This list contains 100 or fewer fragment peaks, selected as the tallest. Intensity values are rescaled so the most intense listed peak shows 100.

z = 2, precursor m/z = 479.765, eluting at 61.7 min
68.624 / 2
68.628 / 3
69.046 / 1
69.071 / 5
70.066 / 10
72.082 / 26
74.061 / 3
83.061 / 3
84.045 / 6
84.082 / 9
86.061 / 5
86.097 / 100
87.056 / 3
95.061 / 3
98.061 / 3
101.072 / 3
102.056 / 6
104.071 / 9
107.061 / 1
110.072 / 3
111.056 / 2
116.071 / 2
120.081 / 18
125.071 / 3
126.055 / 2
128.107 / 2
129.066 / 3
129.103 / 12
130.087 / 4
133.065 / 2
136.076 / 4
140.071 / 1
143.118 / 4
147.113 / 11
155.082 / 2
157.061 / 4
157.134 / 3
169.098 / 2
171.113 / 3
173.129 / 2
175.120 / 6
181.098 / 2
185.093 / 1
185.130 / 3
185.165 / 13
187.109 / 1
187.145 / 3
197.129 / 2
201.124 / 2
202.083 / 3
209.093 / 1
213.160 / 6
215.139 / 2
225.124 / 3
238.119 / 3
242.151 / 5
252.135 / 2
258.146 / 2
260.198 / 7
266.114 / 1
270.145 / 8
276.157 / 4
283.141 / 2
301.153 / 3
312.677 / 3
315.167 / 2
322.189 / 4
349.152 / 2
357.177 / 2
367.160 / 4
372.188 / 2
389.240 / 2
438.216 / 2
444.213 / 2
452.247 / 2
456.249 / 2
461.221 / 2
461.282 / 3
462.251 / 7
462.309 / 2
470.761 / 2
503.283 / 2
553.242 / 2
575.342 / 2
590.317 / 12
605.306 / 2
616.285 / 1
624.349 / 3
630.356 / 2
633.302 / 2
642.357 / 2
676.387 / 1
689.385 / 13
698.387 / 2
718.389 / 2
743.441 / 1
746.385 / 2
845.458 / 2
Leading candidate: (+27.99)-QLVSNLEK - 0.45 / (+27.99)-QIVSNLEK - 0.45
I/L variants: identical fragment masses.
Measured neutral mass: 957.515 Da
Peaks accounted for (top candidate):
72.08 imm. V
84.05 imm. E-H2O
84.08 imm. K-NH3
86.10 imm. L/I
87.06 imm. N
101.07 imm. Q
102.06 imm. E
129.07 a(1)
129.10 y(1)-H2O
130.09 y(1)-NH3
147.11 y(1)
157.06 b(1)
169.10 VS-H2O internal
185.17 LV-CO internal
187.11 VS internal
202.08 SN internal
213.16 LV internal
242.15 a(2)
252.14 b(2)-H2O
258.15 y(2)-H2O
270.15 b(2)
276.16 y(2)
283.14 VSN-H2O internal
301.15 VSN internal
315.17 SNL internal
357.18 NLE internal
389.24 y(3)
444.21 SNLE internal
456.25 b(4)
470.76 parent-H2O++
503.28 y(4)
590.32 y(5)
689.39 y(6)

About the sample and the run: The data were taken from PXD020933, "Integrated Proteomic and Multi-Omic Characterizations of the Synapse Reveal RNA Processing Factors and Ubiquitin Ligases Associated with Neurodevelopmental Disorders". The study's record names Homo sapiens and Mus musculus. Sample details: material: cortex; genotype: wild type; treatment: immunoprecipitation with anti-CUL3; time: adult; extract: immunoprecipitate. The proteins were cleaved with trypsin. Measured on Q Exactive (HCD).